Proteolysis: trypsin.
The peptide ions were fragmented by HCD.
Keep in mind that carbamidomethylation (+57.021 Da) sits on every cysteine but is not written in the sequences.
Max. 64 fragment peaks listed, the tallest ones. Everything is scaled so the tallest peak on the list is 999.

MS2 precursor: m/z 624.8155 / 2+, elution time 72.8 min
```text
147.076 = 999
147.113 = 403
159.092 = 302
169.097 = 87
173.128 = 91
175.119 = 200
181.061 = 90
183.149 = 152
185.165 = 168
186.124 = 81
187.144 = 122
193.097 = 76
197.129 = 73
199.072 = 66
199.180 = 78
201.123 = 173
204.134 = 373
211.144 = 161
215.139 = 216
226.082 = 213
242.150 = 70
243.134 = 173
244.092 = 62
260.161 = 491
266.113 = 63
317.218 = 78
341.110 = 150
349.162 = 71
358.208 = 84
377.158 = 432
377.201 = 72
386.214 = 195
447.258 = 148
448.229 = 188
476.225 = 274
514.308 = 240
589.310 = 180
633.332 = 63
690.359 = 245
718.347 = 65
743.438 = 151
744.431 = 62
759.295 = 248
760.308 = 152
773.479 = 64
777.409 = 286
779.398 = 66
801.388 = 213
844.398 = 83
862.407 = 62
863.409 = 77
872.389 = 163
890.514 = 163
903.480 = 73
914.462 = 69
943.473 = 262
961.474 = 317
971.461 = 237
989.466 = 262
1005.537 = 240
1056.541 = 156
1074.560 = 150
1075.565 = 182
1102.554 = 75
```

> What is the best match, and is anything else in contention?
ENDFDRLVLQ
Match confidence: near certain

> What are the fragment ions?
ion	m/z
y1	147.076
y2	260.161
a8	961.474
b8	989.466
y8	1005.537
b8-H2O	971.461
b2-H2O	226.082
a9 13C	1075.565
y2-NH3	243.134
b7-H2O	872.389
y7	890.514
y6	743.438
a9	1074.560
b3-H2O	341.110
b9	1102.554
y2-H2O	242.150
b2	244.092

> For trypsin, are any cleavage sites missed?
The sequence shows 1: after R6.